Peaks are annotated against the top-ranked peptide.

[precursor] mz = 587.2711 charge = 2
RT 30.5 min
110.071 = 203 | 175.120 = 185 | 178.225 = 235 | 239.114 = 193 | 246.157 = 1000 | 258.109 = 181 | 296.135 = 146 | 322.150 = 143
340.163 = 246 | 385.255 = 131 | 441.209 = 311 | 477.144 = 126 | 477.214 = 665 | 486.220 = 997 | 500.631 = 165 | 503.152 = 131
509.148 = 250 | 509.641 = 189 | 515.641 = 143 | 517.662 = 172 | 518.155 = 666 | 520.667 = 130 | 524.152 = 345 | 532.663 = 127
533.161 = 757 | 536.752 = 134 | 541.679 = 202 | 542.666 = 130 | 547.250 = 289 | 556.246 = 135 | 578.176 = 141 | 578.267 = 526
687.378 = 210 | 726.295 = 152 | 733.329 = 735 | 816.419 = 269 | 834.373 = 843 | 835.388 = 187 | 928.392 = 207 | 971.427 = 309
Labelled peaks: imm(H) (110.071), y1 (175.120), internal TH (239.114), y2 (246.157), b3-H2O (322.150), b3 (340.163), b4 (441.209), y8-H2O++ (477.214), y8++ (486.220), y9++ (536.752), y5 (547.250), precursor-H2O++ (578.267), y6 (733.329), y7 (834.373), b8 (928.392), y8 (971.427)
Peptide candidates:
- TTHTWGEDAR | 99%
PTMs: none
Chemical formula: C49H72N16O18
Monoisotopic mass: 1172.5210 Da
Precursor mass error: +5.6 ppm
Source protein: Neuroendocrine convertase 2 (Pcsk2, P21661)
Cleavage: one end was not made by the enzyme
Order not fixed by the main ion series: G6-D8

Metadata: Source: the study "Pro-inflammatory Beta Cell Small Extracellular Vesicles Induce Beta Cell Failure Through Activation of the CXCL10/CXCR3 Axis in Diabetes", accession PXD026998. Sample organism: Mus musculus. Sample conditions: strain: MIN6; material: small extracellular vesicles from beta cells. The digesting enzyme was trypsin. The instrument in this experiment was Orbitrap Fusion Lumos; ions were fragmented by HCD.